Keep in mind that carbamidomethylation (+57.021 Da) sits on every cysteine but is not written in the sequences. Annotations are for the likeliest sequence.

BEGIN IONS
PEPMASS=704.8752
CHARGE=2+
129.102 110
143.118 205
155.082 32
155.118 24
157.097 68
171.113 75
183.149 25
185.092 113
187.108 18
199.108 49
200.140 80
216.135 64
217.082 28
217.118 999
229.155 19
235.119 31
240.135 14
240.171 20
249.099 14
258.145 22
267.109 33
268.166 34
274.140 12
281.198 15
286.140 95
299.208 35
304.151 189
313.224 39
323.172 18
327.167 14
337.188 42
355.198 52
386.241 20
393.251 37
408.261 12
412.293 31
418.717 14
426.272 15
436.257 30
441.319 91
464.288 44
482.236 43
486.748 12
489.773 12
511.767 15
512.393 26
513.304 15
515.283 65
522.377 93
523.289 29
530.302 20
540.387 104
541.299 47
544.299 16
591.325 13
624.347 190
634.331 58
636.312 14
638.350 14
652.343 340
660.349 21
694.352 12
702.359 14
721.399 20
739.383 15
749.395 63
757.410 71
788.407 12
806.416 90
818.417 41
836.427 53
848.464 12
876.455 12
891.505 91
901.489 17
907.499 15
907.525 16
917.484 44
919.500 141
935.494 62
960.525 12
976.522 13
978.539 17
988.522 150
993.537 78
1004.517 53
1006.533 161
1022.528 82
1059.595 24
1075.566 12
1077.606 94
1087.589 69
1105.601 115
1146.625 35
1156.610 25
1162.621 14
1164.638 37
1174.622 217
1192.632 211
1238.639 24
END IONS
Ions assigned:
217.118,y2 +PT
304.151,y3 +S
757.410,y8
1238.639,y12
171.113,b2 +GI
258.145,b3 +S
386.241,b4 +K
515.283,b5 +E
652.343,b6 +H
749.395,b7 +P
806.416,b8 +G
919.500,b9 +L
1006.533,b10 +S
1105.601,b11 +V
1192.632,b12 +S
199.108,y2-18
286.140,y3-18
876.455,y9-18
240.135,b3-18
634.331,b6-18
788.407,b8-18
901.489,b9-18
988.522,b10-18
1087.589,b11-18
544.299,b11-18^2
1174.622,b12-18
143.118,a2
624.347,a6
721.399,a7
891.505,a9
978.539,a10
1077.606,a11
1164.638,a12
155.082,internal-PG
157.097,internal-SP-28
185.092,internal-SP
187.108,internal-SV
216.135,internal-SK
235.119,internal-HP
249.099,internal-EH-18
267.109,internal-EH
268.166,internal-PGL
274.140,internal-SVS
355.198,internal-PGLS
482.236,internal-SKEH
541.299,internal-PGLSVS
Candidate: GISKEHPGLSVSPT [confident]
Modified residues: none
Theoretical neutral mass: 1407.7358 Da
Precursor mass error: +0.0 ppm
Bonds covered: 11 of 13
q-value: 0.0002
Source protein: Complex I-B14.7 (nduf-11, Q17512)
Location: 121-134
Taxon: Caenorhabditis elegans
Precursor neutral mass: 1407.736 Da
Stretches of unproven order: G1-I2, P13-T14

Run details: This one is from Caenorhabditis elegans. Recorded for this sample: strain: syp-4::ha(ie29); gfp::cosa-1(meIs8); genotype: HA-tagged SYP-4, GFP-tagged COSA-1; material: meiotic nuclei from germline; time: young adult (48 hours after L1); medium: peptone-enriched nematode growth medium with E. coli OP50; treatment: bait: anti-HA antibody (SYP-4::HA); extract: anti-HA immunoprecipitation, in-gel digestion. Protease used: chymotrypsin.